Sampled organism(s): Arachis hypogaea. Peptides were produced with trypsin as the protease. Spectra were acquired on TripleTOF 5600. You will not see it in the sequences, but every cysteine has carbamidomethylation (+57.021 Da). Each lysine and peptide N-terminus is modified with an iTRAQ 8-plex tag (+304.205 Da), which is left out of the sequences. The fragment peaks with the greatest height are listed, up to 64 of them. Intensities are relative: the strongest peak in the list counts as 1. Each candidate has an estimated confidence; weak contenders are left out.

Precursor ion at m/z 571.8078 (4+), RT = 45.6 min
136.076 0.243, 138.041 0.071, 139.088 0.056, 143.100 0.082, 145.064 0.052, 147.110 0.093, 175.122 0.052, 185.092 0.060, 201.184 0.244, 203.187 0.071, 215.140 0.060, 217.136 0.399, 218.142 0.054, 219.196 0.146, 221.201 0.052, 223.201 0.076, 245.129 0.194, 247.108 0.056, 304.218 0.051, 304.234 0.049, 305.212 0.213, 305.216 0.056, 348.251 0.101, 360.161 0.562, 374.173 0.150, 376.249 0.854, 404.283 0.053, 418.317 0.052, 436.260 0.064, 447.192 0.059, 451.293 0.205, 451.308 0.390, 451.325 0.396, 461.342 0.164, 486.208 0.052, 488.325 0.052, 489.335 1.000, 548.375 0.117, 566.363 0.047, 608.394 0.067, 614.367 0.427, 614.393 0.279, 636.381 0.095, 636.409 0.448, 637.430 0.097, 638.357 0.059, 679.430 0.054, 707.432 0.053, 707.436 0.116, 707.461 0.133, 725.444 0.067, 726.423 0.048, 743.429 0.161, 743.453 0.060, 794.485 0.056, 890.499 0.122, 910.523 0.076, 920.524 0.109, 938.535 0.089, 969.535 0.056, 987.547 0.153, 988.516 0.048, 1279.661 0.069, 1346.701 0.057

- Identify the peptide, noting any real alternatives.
  AIFASGSPFDPFEYK
Confidence: secure

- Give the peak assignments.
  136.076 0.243 Imm-Y, 138.041 0.071 ?, 139.088 0.056 ?, 143.100 0.082 ?, 145.064 0.052 ?, 147.110 0.093 ?, 175.122 0.052 ?, 185.092 0.060 internal SP, 201.184 0.244 ?, 203.187 0.071 ?, 215.140 0.060 ?, 217.136 0.399 internal PF-28, 218.142 0.054 internal PF-28 M+1, 219.196 0.146 ?, 221.201 0.052 ?, 223.201 0.076 ?, 245.129 0.194 internal PF, 247.108 0.056 ?, 304.218 0.051 ?, 304.234 0.049 ?, 305.212 0.213 ?, 305.216 0.056 tag ion, 348.251 0.101 a1, 360.161 0.562 internal PFD, 374.173 0.150 internal PFE, 376.249 0.854 b1, 404.283 0.053 ?, 418.317 0.052 ?, 436.260 0.064 ?, 447.192 0.059 internal SPFD, 451.293 0.205 ?, 451.308 0.390 ?, 451.325 0.396 y1, 461.342 0.164 a2, 486.208 0.052 ?, 488.325 0.052 ?, 489.335 1.000 b2, 548.375 0.117 ?, 566.363 0.047 ?, 608.394 0.067 ?, 614.367 0.427 ?, 614.393 0.279 y2, 636.381 0.095 ?, 636.409 0.448 b3, 637.430 0.097 ?, 638.357 0.059 ?, 679.430 0.054 ?, 707.432 0.053 ?, 707.436 0.116 b4, 707.461 0.133 ?, 725.444 0.067 ?, 726.423 0.048 ?, 743.429 0.161 y3, 743.453 0.060 ?, 794.485 0.056 b5, 890.499 0.122 y4, 910.523 0.076 ?, 920.524 0.109 b7-18, 938.535 0.089 b7, 969.535 0.056 y5-18, 987.547 0.153 y5, 988.516 0.048 ?, 1279.661 0.069 b10-18, 1346.701 0.057 y8

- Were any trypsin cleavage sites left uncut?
  None present.